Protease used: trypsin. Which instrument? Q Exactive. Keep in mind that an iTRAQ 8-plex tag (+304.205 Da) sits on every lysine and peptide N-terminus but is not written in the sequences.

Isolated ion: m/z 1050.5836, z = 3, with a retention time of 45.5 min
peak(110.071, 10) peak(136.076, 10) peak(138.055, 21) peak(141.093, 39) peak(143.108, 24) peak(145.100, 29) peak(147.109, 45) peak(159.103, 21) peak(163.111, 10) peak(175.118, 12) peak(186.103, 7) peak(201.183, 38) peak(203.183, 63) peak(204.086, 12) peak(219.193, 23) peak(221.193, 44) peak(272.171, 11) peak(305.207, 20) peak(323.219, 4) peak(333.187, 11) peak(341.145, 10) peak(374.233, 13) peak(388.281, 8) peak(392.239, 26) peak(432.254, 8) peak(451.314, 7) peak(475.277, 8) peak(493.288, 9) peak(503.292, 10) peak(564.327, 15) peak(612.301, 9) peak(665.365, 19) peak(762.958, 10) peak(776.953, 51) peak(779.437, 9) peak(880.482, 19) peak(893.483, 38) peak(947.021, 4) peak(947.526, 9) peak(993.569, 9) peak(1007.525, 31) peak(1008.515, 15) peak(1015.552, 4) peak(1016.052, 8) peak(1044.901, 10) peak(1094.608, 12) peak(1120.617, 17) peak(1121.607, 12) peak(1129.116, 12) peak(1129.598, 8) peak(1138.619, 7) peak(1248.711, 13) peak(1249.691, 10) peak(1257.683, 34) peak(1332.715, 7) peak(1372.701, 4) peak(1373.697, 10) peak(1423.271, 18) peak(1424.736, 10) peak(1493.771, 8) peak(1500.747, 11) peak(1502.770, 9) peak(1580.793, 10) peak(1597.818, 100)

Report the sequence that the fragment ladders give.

Converting the precursor at m/z 1050.5836 (3+) to neutral mass gives 3148.729 Da.

With water plus a proton (19.018) as the starting point, the y ladder from the C-terminus reads:
y1 175.118: +156.100 = R
y3 333.187: +158.069 = a mass that would fit A + S, or G + T
y4 432.254: +99.067 = V
y5 503.292: +71.038 = A
y7 779.437: +276.145 = a mass that would fit L/I + Y
y8 880.482: +101.045 = T
y9 993.569: +113.087 = L/I
y10 1094.608: +101.039 = T
y11 1257.683: +163.075 = Y
y12 1372.701: +115.018 = D
y 1500.747: +128.046 = a mass that would fit Q, or A + G
y 1597.818: +97.071 = P
Last y ion to whole peptide (MH+): 1551.92 = an unread stretch

From the N-terminus, the b series, with one proton (1.007) as its origin:
b1 392.239: +391.232 = S with the terminal +304.21
b2 493.288: +101.049 = T
b3 564.327: +71.039 = A
b4 665.365: +101.038 = T
b6 893.483: +228.118 = a mass that would fit D + L/I, or E + V
b7 1007.525: +114.042 = N
b8 1120.617: +113.092 = L/I

Between the cleavages of b 1120.617 and y 1597.818, by the precursor mass: 432.31 = K(+304.21)

From these steps alone: STAT<gap 228.118>NLKP<gap 128.046>DYTLT<gap 276.145>AV<gap 158.069>R. L is written for L/I.

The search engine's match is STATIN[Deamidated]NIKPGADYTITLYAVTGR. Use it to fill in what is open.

- IN[Deamidated]: calculated 228.111, observed 228.118
- GA: calculated 128.059, observed 128.046
- LY: calculated 276.147, observed 276.145
- TG: calculated 158.069, observed 158.069
Its calculated mass is 3148.723 Da, and the precursor gives 3148.729.

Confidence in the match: 98%
Labelled peaks: 1597.818 y15, 776.953 b9++, 893.483 b6, 1257.683 y11, 1007.525 b7, 392.239 b1, 665.365 b4, 880.482 y8, 1120.617 b8, 564.327 b3, 1129.116 y18++, 1094.608 y10, 175.118 y1, 1500.747 y14, 333.187 y3, 503.292 y5, 341.145 int PGAD, 136.076 Imm-Y, 1044.901 prec-NH3+++, 1580.793 y15-NH3, 947.526 b13++ M+1, 493.288 b2, 993.569 y9, 779.437 y7, 475.277 b2-H2O, 432.254 y4, 1016.052 y16++ M+1, 947.021 b13++, 1372.701 y12, 1015.552 y16++